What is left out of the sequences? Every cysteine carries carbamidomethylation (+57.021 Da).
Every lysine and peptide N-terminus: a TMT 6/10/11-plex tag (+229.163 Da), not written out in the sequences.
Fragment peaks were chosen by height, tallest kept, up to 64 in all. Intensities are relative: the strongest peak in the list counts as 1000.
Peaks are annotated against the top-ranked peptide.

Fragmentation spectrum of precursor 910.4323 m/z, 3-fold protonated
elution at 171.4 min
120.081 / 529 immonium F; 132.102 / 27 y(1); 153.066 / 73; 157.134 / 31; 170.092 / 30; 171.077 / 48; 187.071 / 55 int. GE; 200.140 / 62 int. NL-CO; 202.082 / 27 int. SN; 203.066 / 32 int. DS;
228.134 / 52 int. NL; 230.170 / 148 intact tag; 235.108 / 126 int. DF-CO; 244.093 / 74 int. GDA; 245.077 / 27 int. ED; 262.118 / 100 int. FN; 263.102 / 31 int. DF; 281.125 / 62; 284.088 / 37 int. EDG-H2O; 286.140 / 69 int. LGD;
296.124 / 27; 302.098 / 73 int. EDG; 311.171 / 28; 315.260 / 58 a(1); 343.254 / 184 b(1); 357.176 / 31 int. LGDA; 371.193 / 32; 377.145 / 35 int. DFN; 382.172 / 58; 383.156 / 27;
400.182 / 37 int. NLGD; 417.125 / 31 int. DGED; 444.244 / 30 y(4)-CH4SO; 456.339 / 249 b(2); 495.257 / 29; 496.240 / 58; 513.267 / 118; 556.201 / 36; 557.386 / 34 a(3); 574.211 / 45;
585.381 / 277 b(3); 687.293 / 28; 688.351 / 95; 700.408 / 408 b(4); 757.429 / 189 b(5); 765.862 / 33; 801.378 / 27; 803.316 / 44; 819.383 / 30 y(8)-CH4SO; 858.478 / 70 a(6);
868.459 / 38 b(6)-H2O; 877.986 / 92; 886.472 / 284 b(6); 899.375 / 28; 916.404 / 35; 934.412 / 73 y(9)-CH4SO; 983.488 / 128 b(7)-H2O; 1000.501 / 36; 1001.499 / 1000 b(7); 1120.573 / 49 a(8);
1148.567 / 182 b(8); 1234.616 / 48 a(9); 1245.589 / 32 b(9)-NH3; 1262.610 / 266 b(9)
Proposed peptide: LLEDGEDFNLGDALDSSNSM(ox)QTI
Conf.: 0.90
Modified residues: oxidation on M20; Precursor mass error: +5.9 ppm; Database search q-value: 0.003; From protein: Keratin, type I cytoskeletal 18 (KRT18, P05783); Location: 383-405; Species: Homo sapiens; Observed mass: 2728.275 Da; Cleavage: one end was not made by the enzyme; Order not fixed by the main ion series: L10-T22

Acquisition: This sample is of Homo sapiens origin. Sample details: material: lung tissue; clinical group: never-smoker lung adenocarcinoma without EGFR or ALK alteration; extract: tryptic peptides, high-pH reversed-phase fraction, global proteome; fraction: 19. The protease here was trypsin. Data were collected with HCD fragmentation on Q Exactive.